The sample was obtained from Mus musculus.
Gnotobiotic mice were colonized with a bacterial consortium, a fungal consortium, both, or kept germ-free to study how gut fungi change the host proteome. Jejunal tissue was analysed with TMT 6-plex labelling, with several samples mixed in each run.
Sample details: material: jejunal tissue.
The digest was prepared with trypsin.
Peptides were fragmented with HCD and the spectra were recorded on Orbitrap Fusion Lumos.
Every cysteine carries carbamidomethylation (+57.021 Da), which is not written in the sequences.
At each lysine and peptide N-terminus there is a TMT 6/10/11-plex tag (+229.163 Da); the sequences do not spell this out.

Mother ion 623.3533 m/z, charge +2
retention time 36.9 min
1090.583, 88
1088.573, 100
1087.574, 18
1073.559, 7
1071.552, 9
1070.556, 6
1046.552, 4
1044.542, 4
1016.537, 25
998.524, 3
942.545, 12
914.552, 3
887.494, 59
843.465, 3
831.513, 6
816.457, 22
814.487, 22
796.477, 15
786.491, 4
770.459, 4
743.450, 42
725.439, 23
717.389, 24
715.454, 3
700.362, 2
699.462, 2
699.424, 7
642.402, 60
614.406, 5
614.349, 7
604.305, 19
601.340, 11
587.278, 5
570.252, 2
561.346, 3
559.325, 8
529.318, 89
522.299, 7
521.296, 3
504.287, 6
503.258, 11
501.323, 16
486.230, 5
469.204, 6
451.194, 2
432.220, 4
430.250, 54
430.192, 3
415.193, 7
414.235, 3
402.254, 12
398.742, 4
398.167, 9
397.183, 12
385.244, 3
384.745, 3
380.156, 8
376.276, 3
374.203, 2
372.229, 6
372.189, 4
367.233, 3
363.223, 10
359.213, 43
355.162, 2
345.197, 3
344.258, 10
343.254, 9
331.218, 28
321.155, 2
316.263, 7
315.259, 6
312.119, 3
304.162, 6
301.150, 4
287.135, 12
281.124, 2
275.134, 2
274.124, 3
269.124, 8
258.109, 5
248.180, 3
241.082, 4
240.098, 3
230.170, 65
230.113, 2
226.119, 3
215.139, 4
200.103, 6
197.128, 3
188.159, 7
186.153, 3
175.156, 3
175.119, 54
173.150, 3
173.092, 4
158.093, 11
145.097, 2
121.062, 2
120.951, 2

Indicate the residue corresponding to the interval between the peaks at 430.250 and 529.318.
The step is 99.068; valine (V) has residue mass 99.068 and matches it.

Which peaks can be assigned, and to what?
175.119,y1
304.162,y2
432.220,y3
503.258,y4
604.305,y5
717.389,y6
816.457,y7
887.494,y8
359.213,b1
430.250,b2
529.318,b3
642.402,b4
743.450,b5
814.487,b6
942.545,b7
158.093,y1-17
287.135,y2-17
415.193,y3-17
486.230,y4-17
587.278,y5-17
700.362,y6-17
725.439,b5-18
796.477,b6-18
331.218,a1
402.254,a2
501.323,a3
614.406,a4
715.454,a5
786.491,a6
914.552,a7
614.349,p-18^2+
145.097,int TA-28
173.092,int TA
197.128,int IT-18
200.103,int AQ
215.139,int IT
230.113,int QE-28
240.098,int QE-18
258.109,int QE
301.150,int TAQ
385.244,int AVIT
414.235,int ITAQ
430.192,int TAQE
230.170,whole tag

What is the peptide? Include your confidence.
EAVITAQER 99%

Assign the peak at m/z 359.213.
m/z 359.213 is identified as b1, representing the first residue (E), charge 1+.

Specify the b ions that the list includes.
b1, b2, b3, b4, b5, b6 and b7.